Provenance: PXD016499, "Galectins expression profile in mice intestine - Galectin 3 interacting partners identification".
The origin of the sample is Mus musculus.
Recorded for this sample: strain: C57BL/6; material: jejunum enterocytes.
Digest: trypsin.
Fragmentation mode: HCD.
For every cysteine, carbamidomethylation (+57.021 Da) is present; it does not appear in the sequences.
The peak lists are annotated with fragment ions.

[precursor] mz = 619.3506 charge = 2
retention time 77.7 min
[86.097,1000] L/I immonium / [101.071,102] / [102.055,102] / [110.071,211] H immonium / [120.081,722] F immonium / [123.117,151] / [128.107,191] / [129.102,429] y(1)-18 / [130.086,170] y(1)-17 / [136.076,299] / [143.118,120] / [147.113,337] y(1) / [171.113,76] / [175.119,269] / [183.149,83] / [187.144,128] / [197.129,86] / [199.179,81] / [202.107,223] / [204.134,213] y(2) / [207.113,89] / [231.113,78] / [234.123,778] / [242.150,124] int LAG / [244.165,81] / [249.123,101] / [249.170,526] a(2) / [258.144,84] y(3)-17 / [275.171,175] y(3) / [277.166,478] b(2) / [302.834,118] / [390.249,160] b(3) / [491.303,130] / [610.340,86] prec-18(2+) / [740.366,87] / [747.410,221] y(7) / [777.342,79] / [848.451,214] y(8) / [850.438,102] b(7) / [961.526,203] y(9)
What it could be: {"[Delta:H(2)C(2)]-IHLTPDFLAGK": 0.90}
Mass error: -0.0 ppm
Intensity explained: 61%
Protein's organism: Mus musculus
Precursor neutral mass: 1236.687 Da